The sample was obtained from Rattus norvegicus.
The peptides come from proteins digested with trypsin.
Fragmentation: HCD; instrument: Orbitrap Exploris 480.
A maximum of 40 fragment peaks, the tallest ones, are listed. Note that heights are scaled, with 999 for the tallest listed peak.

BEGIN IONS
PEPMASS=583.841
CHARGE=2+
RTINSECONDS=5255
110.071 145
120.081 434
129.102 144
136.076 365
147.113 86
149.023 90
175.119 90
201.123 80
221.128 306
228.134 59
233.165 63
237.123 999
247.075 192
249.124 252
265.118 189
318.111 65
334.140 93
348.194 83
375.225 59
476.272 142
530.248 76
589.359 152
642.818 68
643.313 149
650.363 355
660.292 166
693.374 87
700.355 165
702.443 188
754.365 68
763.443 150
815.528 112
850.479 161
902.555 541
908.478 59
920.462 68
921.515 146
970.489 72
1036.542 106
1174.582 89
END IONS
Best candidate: TYSLLITLDK (confidence 99%)
Modifications: none
Elemental formula: C54H91N11O17
Calculated monoisotopic mass: 1165.6594 Da
Explained intensity: 46%
Taxon: Rattus norvegicus
Neutral mass: 1165.667 Da
Assigned peaks: 147.113 is y1 | 375.225 is y3 | 476.272 is y4 | 589.359 is y5 | 702.443 is y6 | 815.528 is y7 | 902.555 is y8 | 265.118 is b2 | 129.102 is y1-H2O | 334.140 is b3-H2O | 237.123 is a2 | 201.123 is internal SL | 136.076 is Y immonium